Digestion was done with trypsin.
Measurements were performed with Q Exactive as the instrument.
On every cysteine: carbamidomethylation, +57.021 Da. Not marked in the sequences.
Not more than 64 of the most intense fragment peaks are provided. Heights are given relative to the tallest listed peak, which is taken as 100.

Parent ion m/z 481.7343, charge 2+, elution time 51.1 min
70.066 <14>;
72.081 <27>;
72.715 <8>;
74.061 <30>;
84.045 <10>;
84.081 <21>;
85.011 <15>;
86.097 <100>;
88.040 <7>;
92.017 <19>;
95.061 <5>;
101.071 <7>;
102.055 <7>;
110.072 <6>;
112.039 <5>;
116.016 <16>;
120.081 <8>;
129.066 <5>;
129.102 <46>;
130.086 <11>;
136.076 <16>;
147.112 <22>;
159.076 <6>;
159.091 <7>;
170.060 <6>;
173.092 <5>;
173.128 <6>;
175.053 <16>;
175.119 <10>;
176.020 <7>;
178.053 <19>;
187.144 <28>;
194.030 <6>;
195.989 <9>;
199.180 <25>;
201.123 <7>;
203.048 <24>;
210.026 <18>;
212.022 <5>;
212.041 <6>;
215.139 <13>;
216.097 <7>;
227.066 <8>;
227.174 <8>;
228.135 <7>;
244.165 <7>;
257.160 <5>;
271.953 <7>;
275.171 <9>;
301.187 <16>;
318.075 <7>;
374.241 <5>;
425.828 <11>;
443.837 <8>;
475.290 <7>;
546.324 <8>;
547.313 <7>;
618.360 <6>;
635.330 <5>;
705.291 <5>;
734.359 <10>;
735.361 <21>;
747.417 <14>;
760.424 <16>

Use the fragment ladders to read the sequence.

The neutral mass calculated from the precursor m/z 481.7343 and charge 2+ is 961.454 Da.

The y ions, taken from the C-terminus, build up from water plus a proton (19.018):
y1 147.112: +128.094 = K
y2 275.171: +128.059 = Q
y3 374.241: +99.070 = V
y4 475.290: +101.049 = T
y5 546.324: +71.034 = A
y7 760.424: +214.100 = possibly D + V (order not shown)
Subtracting the last y ion from MH+: 202.04 = a gap of unknown composition

The b-ion series, read from the N-terminus, with a start of 1.007 (one proton):
b? 203.048: +202.041 = possibly D + S (order not shown)
b? 318.075: +115.027 = D

From b 318.075, y 546.324 and the neutral mass: 99.07 = V

Partial sequence: [202.041]DVATVQK.

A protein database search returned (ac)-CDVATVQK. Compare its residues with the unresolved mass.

(ac)-C(cam) accounts for the 202.041 gap (calc. 202.041).
Calculated mass 961.454 Da; observed 961.454 Da.

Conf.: 0.99
Marked peaks:
ion	m/z
y(1)+	147.112
y(2)+	275.171
y(3)+	374.241
y(4)+	475.290
y(5)+	546.324
y(7)+	760.424
b(1)+	203.048
b(2)+	318.075
y(1)-H2O+	129.102
y(1)-NH3+	130.086
y(2)-H2O+	257.160
a(1)+	175.053
imm(V)	72.081
imm(T)	74.061
imm(Q-NH3)	84.045
imm(K-NH3)	84.081
imm(D)	88.040
imm(Q)	101.071